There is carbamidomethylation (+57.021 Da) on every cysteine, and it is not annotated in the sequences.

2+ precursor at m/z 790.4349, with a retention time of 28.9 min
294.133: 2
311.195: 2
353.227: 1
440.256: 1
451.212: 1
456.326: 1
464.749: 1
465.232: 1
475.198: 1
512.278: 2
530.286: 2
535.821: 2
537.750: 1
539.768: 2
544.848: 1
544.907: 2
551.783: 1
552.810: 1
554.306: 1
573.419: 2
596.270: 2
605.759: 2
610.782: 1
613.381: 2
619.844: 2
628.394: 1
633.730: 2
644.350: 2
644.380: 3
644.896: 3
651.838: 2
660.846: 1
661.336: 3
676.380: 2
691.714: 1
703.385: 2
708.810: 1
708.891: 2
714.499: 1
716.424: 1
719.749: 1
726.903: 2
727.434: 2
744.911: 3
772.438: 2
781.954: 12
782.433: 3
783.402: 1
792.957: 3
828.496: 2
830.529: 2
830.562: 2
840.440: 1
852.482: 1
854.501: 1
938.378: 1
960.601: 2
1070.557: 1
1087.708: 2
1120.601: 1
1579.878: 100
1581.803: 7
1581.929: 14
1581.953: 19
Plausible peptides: {"EYAEKEKELISLK": 0.90}
Modified residues: none
Intensity explained: 4%
Bonds covered: 3 of 12
Organism: Arabidopsis thaliana
Measured neutral mass: 1578.855 Da
Ion assignments:
830.529	y7
644.380	y11(2+)
660.846	b11(2+)
535.821	y9-NH3(2+)
551.783	b9-H2O(2+)
651.838	b11-H2O(2+)

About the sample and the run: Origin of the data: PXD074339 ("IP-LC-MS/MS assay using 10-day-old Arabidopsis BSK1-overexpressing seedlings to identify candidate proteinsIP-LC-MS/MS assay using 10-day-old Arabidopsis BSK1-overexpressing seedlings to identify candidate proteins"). The sample under study is from Arabidopsis thaliana. The sample: material: seedlings; time: 10 days; extract: anti-GFP immunoprecipitation. Proteins were digested with trypsin. Instrument used: timsTOF Pro. Fragmentation used: CID.